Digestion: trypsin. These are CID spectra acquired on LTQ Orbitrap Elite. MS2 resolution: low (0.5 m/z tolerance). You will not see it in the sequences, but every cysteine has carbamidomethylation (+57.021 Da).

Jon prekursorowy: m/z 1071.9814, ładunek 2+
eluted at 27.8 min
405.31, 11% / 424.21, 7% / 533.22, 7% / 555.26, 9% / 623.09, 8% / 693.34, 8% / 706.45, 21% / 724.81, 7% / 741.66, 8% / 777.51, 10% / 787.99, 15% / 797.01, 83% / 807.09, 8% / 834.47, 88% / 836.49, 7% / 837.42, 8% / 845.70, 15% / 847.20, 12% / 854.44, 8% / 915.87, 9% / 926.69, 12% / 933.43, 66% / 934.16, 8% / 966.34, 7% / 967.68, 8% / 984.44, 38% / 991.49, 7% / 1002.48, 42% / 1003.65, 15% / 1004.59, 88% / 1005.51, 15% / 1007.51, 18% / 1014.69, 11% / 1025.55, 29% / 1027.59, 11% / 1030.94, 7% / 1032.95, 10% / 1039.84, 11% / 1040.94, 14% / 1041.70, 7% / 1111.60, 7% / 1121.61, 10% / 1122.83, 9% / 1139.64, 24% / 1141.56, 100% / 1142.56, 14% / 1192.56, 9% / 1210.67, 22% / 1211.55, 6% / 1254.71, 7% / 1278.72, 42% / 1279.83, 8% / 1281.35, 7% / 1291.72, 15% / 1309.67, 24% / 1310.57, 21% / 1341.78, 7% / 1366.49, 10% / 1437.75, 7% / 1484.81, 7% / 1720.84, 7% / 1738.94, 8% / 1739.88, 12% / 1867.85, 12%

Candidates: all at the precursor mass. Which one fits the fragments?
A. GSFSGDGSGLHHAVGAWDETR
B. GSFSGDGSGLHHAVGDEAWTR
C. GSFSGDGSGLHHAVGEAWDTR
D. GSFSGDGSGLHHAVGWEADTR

Answer: A
Matched b and y ions stand at 22 for A, 20 for B, 18 for C and 18 for D.

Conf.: firm, 99%
What each peak is:
ion	m/z
y3	405.31
b6-H2O	533.22
y5	706.45
y13++	724.81
y6	777.51
y15-H2O++	787.99
y15++	797.01
y7	834.47
a10	837.42
y16-H2O++	845.70
y16++	854.44
y18++	926.69
y8	933.43
b11-H2O	984.44
b11	1002.48
b11 isotope	1003.65
y9	1004.59
y9 isotope	1005.51
a12	1111.60
b12-H2O	1121.61
b12	1139.64
y10	1141.56
y10 isotope	1142.56
b13-H2O	1192.56
b13	1210.67
b13 isotope	1211.55
y11	1278.72
y11 isotope	1279.83
b14-H2O	1291.72
b14	1309.67
b14 isotope	1310.57
b16	1437.75
b18-H2O	1720.84
b18	1738.94
b19	1867.85